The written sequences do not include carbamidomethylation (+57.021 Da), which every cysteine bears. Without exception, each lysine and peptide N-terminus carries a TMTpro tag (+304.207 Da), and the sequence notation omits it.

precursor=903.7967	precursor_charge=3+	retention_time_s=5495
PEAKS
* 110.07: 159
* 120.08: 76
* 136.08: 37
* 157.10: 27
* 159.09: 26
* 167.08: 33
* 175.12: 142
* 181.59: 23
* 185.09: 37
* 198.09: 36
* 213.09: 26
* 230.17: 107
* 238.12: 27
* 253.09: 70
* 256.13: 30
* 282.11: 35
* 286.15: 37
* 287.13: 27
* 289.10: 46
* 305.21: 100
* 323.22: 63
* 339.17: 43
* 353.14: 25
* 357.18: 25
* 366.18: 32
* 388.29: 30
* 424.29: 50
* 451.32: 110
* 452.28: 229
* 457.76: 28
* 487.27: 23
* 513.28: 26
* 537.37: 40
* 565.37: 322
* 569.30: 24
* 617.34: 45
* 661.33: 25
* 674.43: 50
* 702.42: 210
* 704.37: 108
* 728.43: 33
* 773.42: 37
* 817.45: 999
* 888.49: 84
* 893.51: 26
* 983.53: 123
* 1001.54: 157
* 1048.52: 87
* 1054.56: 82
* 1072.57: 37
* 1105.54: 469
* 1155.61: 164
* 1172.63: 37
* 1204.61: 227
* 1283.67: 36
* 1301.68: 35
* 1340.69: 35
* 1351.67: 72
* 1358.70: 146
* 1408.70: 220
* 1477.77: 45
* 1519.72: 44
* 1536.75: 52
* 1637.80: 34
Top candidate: FLHDPSATQGFVGCALSSNIQR (98%)
Mods: only the fixed ones; Formula: C112[13C]7H186N32[15N]2O36S; Backbone bonds with an ion: 17 of 21; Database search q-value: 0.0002; Neutral mass: 2708.368 Da
Peak annotations:
175.12	y1
617.34	y5
704.37	y6
888.49	y8
1048.52	y9
1105.54	y10
1204.61	y11
1351.67	y12
1408.70	y13
1536.75	y14
1637.80	y15
452.28	b1
565.37	b2
702.42	b3
817.45	b4
457.76	b5++
1001.54	b6
1072.57	b7
1301.68	b9
1358.70	b10
286.15	y2-NH3
513.28	y4-NH3
1519.72	y14-NH3
983.53	b6-H2O
1054.56	b7-H2O
1155.61	b8-H2O
1283.67	b9-H2O
1340.69	b10-H2O
424.29	a1
537.37	a2
674.43	a3
157.10	internal VG
167.08	internal PS-H2O
185.09	internal PS
213.09	internal DP
238.12	internal PSA-H2O
253.09	internal HD
256.13	internal PSA
287.13	internal TQG
289.10	internal GCA
357.18	internal PSAT
366.18	internal LHD
110.07	Imm-H
120.08	Imm-F
305.21	tag ion

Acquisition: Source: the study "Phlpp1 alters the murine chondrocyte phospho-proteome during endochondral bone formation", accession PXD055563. This sample is of Mus musculus origin. The sample: material: chondrocytes; extract: total protein (unenriched); fraction: 01. The peptides result from digestion with trypsin. The mass spectrometer was Orbitrap Fusion Lumos.